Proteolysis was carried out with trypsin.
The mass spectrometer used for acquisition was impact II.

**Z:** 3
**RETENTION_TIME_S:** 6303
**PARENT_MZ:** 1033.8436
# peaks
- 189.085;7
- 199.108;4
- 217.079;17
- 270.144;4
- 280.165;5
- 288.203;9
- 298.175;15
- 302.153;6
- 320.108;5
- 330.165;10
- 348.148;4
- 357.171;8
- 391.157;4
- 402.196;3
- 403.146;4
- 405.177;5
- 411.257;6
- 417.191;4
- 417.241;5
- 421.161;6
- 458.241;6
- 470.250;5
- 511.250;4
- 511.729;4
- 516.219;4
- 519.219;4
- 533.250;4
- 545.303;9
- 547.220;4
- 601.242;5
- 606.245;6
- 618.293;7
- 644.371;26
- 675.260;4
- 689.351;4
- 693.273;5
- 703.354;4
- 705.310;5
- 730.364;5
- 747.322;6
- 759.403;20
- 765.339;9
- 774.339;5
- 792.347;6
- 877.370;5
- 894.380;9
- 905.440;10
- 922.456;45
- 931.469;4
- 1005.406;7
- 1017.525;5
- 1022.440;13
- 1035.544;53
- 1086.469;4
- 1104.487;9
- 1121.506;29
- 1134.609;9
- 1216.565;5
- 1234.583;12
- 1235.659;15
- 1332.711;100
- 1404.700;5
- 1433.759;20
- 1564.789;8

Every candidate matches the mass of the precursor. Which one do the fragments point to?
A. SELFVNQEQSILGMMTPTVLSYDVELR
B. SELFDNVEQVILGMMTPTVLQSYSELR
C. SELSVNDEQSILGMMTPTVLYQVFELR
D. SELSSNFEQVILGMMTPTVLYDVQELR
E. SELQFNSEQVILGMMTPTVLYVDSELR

D: SELSSNFEQVILGMMTPTVLYDVQELR.

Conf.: 0.99
Annotated peaks:
* 1332.711 = y11+
* 1035.544 = y8+
* 922.456 = y7+
* 1121.506 = b10+
* 644.371 = y5+
* 759.403 = y6+
* 1433.759 = y12+
* 217.079 = b2+
* 1235.659 = y10+
* 298.175 = internal PTV
* 1022.440 = b9+
* 1234.583 = b11+
* 330.165 = b3+
* 905.440 = y7-NH3+
* 288.203 = y2+
* 1104.487 = b10-NH3+
* 765.339 = b7+
* 894.380 = b8+
* 1134.609 = y9+
* 545.303 = y4+
* 1564.789 = y13+
* 1005.406 = b9-NH3+
* 189.085 = a2+
* 302.153 = internal LGM
* 747.322 = b7-H2O+
* 411.257 = internal PTVL
* 320.108 = internal GMM
* 417.241 = y3+
* 601.242 = b6-NH3+
* 1017.525 = y8-H2O+
* 280.165 = internal PTV-H2O
* 405.177 = internal FEQ
* 1404.700 = b13+
* 391.157 = internal NFE
* 689.351 = internal PTVLYD
* 199.108 = internal TP
* 519.219 = internal NFEQ
* 402.196 = internal LSSN